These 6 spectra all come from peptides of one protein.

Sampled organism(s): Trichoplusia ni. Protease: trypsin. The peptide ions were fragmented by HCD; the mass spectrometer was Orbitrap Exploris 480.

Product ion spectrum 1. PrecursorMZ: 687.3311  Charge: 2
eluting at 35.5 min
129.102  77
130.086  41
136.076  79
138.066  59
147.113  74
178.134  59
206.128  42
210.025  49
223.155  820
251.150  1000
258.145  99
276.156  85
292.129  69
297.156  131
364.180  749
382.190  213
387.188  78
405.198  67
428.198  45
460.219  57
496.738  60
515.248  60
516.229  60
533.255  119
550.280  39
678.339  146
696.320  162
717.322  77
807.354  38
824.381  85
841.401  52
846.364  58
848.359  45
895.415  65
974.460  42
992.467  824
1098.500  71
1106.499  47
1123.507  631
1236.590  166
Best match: HLMPAQYQEEK
Estimated probability: 0.99
Lower-ranked matches: none
Fragment matches:
251.150 b2
992.467 y8
223.155 a2
364.180 b3-H2O
1123.507 y9
382.190 b3
1236.590 y10
696.320 y5
678.339 b6
297.156 internal-PAQ
533.255 y4
258.145 y2-H2O
276.156 y2
824.381 y6
136.076 imm. Y
387.188 y3-H2O
129.102 y1-H2O
717.322 internal-PAQYQE
147.113 y1
1098.500 b9
292.129 internal-QY
405.198 y3
895.415 y7
515.248 y4-H2O
516.229 y4-NH3
496.738 y8²⁺
460.219 internal-PAQY
841.401 b7
428.198 internal-MPAQ
974.460 y8-H2O
130.086 y1-NH3
550.280 b5
807.354 y6-NH3

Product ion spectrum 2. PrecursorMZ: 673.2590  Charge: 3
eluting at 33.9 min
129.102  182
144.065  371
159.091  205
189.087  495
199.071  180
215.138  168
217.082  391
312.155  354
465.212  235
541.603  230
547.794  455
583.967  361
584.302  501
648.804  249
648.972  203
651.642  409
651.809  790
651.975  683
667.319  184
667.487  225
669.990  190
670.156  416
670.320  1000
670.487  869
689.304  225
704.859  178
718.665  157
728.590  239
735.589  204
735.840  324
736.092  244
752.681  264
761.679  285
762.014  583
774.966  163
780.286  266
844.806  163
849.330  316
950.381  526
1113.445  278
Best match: DTLEGDNC[+57.0215]YTC[+57.0215]SHC[+57.0215]SAK
Estimated probability: 0.99
Lower-ranked matches: none
Fragment matches:
950.381 y8
189.087 a2
217.082 b2
312.155 b3-H2O
849.330 y7
1113.445 y9
780.286 y13²⁺
465.212 y4
689.304 y6
129.102 y1-H2O
199.071 b2-H2O
844.806 y14²⁺

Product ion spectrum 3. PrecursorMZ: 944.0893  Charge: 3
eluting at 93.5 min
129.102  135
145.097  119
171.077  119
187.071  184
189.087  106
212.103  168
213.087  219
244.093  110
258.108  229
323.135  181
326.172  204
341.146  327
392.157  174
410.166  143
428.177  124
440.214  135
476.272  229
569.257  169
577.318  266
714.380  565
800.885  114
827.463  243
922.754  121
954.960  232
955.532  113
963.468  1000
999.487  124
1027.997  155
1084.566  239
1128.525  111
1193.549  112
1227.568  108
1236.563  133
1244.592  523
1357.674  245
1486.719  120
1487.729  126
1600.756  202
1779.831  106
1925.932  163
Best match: EGATSEDSGAPDLNELC[+57.0215]EQIHTSLEK
Estimated probability: 0.90
Lower-ranked matches: none
Fragment matches:
963.468 y16²⁺
714.380 y6
1244.592 y10
341.146 b4-H2O
577.318 y5
1357.674 y11
827.463 y7
1084.566 y9
954.960 y16-NH3²⁺
258.108 b3
476.272 y4
213.087 internal-PD
326.172 internal-PDL
1600.756 y13
187.071 b2
569.257 internal-PDLNE
1925.932 y16
440.214 internal-PDLN
129.102 y1-H2O
1236.563 y22²⁺
1487.729 y12 M+1
428.177 b5-H2O
1486.719 y12
171.077 internal-TS-H2O
800.885 y13²⁺
1128.525 y20²⁺
244.093 internal-NE
1227.568 y10-NH3
189.087 internal-TS

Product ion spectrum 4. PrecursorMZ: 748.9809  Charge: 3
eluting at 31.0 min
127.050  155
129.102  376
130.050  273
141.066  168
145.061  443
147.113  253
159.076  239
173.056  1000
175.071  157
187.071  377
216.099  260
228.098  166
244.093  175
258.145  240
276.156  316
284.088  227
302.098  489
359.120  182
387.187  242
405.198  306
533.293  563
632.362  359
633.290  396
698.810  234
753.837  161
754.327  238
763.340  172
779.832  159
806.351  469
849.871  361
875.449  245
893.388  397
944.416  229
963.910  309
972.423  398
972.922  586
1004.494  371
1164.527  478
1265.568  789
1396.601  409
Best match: DGEGTSSSQMTC[+57.0215]EQDVKEEK
Estimated probability: 0.99
Lower-ranked matches: none
Fragment matches:
173.056 b2
1265.568 y10
972.922 y17²⁺ M+1
533.293 y4
302.098 b3
1164.527 y9
806.351 y13²⁺
145.061 a2
1396.601 y11
972.423 y17²⁺
893.388 y15²⁺
633.290 y10²⁺
187.071 internal-GE
129.102 y1-H2O
1004.494 y8
849.871 y14²⁺
632.362 y5
276.156 y2
963.910 y17-NH3²⁺
405.198 y3
216.099 internal-SQ
147.113 y1
875.449 y7
387.187 y3-H2O
258.145 y2-H2O
159.076 internal-GT
754.327 y12-NH3²⁺
698.810 y11²⁺
284.088 b3-H2O
359.120 b4
244.093 internal-QD
141.066 internal-GT-H2O
753.837 y12-H2O²⁺
175.071 internal-SS

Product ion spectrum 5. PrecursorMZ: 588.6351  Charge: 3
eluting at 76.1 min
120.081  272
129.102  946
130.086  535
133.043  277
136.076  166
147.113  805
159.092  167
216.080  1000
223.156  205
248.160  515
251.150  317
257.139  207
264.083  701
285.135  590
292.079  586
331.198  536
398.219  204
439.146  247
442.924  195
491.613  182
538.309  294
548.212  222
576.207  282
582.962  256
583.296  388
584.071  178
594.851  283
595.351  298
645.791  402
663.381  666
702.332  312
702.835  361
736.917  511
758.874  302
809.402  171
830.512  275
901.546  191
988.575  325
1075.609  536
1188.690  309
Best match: C[+57.0215]MFHLSSAAERLITK
Estimated probability: 0.99
Lower-ranked matches: none
Fragment matches:
129.102 y1-H2O
147.113 y1
264.083 a2
663.381 y12²⁺
285.135 internal-FH
292.079 b2
1075.609 y10
130.086 y1-NH3
248.160 y2
736.917 y13²⁺
645.791 b11²⁺
583.296 parent-NH3³⁺ M+1
702.835 b12²⁺ M+1
988.575 y9
251.150 internal-HL
702.332 b12²⁺
1188.690 y11
758.874 b13²⁺
595.351 y11²⁺ M+1
538.309 y10²⁺
594.851 y11²⁺
576.207 b4
133.043 a1
830.512 y7
120.081 imm. F
582.962 parent-NH3³⁺
439.146 b3
548.212 a4
257.139 internal-FH-CO
223.156 internal-HL-CO
398.219 internal-FHL
901.546 y8
491.613 y13³⁺
809.402 b14²⁺

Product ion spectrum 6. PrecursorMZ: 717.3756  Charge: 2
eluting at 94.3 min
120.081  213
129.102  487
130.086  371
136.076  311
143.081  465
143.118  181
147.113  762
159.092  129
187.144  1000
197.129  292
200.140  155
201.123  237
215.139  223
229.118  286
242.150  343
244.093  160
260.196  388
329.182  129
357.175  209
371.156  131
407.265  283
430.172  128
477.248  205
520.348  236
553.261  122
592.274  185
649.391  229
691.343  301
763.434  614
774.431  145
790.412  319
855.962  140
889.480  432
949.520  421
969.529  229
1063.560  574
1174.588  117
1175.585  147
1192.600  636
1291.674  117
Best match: AAVENWNELFIK
Estimated probability: 0.99
Lower-ranked matches: none
Fragment matches:
147.113 y1
1192.600 y9
763.434 y6
1063.560 y8
129.102 y1-H2O
143.081 b2
949.520 y7
260.196 y2
130.086 y1-NH3
242.150 b3
229.118 internal-VE
407.265 y3
201.123 internal-VE-CO
520.348 y4
649.391 y5
120.081 imm. F
357.175 internal-NEL
244.093 internal-EN
1175.585 y9-H2O M+1
159.092 imm. W
430.172 internal-ENW
1291.674 y10
1174.588 y9-H2O

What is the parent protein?
ubiquitinyl hydrolase 1 (LOC113498786, A0A7E5W283).